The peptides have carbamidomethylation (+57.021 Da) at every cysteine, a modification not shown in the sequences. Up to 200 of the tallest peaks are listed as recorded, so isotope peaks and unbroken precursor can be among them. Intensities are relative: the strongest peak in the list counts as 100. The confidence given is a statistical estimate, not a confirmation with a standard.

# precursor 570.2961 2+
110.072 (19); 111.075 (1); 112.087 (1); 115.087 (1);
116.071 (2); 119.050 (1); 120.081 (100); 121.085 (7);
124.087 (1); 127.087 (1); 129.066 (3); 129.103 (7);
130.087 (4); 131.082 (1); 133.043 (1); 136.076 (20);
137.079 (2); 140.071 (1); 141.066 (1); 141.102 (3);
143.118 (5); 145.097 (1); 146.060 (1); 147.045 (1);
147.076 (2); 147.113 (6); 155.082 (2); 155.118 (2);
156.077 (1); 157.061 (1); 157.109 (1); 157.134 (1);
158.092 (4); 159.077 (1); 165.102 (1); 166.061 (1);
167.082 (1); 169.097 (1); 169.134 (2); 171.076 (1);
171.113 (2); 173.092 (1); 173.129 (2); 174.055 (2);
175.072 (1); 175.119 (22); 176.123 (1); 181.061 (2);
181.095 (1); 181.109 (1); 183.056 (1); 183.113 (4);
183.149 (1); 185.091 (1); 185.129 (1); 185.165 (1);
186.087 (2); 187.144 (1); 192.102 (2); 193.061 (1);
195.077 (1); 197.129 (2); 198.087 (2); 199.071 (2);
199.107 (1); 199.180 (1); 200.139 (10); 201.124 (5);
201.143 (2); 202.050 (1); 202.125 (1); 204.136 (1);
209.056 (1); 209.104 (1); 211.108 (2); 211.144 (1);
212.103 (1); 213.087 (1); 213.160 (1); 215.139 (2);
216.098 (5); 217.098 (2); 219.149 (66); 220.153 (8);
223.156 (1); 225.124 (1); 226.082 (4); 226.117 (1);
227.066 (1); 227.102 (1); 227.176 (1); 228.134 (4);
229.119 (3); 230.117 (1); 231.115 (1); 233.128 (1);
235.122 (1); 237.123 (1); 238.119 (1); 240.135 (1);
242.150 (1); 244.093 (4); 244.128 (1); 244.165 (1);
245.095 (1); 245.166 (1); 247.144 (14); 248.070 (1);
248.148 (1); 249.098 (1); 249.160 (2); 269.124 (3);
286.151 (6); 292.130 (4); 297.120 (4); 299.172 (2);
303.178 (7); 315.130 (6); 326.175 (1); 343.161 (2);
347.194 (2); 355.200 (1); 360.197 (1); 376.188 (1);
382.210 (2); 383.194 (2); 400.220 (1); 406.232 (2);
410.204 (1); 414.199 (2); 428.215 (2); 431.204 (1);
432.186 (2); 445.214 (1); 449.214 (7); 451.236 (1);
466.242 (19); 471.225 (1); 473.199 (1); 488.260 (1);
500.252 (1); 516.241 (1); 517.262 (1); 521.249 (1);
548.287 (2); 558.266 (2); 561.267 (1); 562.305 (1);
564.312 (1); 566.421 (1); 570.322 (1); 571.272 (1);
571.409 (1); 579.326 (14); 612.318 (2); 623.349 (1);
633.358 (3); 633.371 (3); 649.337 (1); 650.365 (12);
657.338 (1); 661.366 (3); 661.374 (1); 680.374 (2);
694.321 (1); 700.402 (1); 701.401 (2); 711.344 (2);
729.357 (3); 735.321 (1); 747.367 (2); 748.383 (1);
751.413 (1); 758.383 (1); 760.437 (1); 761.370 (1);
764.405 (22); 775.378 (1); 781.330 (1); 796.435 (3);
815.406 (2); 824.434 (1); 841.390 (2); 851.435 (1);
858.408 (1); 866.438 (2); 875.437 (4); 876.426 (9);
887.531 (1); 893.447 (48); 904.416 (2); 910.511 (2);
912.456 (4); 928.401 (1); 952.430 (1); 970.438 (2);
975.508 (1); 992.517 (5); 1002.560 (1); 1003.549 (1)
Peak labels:
175.12,y1 +R
303.18,y2 +Q
466.24,y3 +Y
579.33,y4 +I
650.37,y5 +A
764.41,y6 +N
893.45,y7 +E
992.52,y8 +V
247.14,b2 +FV
376.19,b3 +E
561.27,b5 +NA
157.11,y1-H2O
158.09,y1-NH3
286.15,y2-NH3
449.21,y3-NH3
875.44,y7-H2O
876.43,y7-NH3
473.20,b4-NH3
219.15,a2
157.13,internal AI-CO
185.13,internal AI
186.09,internal NA
201.12,internal VE-CO
211.11,internal VE-H2O
216.10,internal EN-CO
226.08,internal EN-H2O
229.12,internal VE
244.09,internal EN
292.13,internal YQ
297.12,internal ENA-H2O
299.17,internal NAI
315.13,internal ENA
343.16,internal VEN
414.20,internal VENA
428.22,internal ENAI
112.09,imm. R-NH3
120.08,imm. F
136.08,imm. Y
121.09,imm. F M+1
137.08,imm. Y M+1
176.12,y1 M+1
202.13,internal VE-CO M+1
220.15,a2 M+1
245.10,internal EN M+1
248.15,b2 M+1
ID: FVENAIYQR
How sure: secure
Formula: C52H78N14O15 | Theoretical neutral mass: 1138.5771 Da | Cleavages seen: 8 of 8 | Neutral mass: 1138.578 Da | Order not shown by the fragments: none

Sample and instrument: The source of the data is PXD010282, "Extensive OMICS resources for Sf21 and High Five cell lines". The study covers Spodoptera frugiperda and Trichoplusia ni. Sample details: strain: Sf21; material: cells; extract: tryptic peptides, high pH reversed-phase prefractionated; method: MaxQuant Andromeda peak list, HCD FTMS. Proteins were subjected to digestion with trypsin. Processing: isotope clusters collapsed and converted to charge 1; other peaks left as measured.